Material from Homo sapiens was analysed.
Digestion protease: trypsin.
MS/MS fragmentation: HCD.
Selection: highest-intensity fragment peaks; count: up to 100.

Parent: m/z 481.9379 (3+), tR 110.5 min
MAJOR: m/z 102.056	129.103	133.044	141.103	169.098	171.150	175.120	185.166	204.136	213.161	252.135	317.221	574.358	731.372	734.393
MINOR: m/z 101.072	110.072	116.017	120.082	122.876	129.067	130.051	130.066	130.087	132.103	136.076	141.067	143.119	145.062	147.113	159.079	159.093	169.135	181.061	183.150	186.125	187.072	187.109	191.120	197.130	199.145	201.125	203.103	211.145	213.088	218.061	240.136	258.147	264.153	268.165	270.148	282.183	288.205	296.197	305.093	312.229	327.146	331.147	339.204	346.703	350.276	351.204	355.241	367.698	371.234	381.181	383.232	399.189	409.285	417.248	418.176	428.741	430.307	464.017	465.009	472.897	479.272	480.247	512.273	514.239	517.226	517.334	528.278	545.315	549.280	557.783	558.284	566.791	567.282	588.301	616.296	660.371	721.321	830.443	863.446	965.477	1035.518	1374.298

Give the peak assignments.
  147.113 y1
  204.136 y2
  317.221 y3
  430.307 y4
  517.334 y5
  574.358 y6
  734.393 y7
  367.698 y7^2
  863.446 y8
  1035.518 y10
  566.791 y11^2
  213.161 b2
  312.229 b3
  409.285 b4
  129.103 y1-H2O
  130.087 y1-NH3
  186.125 y2-H2O
  187.109 y2-NH3
  557.783 y11-H2O^2
  558.284 y11-NH3^2
  185.166 a2
  240.136 internal-GSL-H2O
  252.135 internal-PAT-H2O
  258.147 internal-GSL
  268.165 internal-VPA
  270.148 internal-PAT
  296.197 internal-VVP
  305.093 internal-C(cam)GS
  371.234 internal-GSLI
  399.189 internal-PATQ(deam)
  418.176 internal-C(cam)GSL
  133.044 imm(C(cam))

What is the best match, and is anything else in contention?
LVVPATQ(deam)C(cam)GSLIGK [99%]

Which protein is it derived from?
Poly(rC)-binding protein 1 (PCBP1, Q15365), residues 102 to 115.